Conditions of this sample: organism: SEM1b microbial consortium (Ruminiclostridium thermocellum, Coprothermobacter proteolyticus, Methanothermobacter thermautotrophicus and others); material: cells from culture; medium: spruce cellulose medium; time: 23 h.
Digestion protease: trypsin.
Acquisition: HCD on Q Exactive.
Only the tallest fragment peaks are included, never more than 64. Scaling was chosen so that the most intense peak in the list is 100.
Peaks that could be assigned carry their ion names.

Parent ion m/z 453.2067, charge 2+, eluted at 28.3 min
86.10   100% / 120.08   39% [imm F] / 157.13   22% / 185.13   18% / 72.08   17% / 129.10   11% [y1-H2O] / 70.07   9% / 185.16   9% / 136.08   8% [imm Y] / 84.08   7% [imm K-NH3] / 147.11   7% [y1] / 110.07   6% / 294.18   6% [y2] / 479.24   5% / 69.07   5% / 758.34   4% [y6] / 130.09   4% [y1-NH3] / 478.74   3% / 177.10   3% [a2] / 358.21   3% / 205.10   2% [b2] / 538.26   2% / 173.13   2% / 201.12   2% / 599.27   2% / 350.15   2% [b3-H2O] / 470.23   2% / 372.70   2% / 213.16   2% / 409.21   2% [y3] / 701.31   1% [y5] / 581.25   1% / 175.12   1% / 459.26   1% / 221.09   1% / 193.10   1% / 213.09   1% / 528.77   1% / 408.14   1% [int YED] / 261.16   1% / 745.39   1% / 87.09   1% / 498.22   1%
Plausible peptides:
- FGYEDFK - 0.99
Calculated mass: 904.3967 Da
Precursor error: +2.4 ppm
Bond coverage: 5 of 6
Taxon: Thermoclostridium stercorarium
Observed mass: 904.399 Da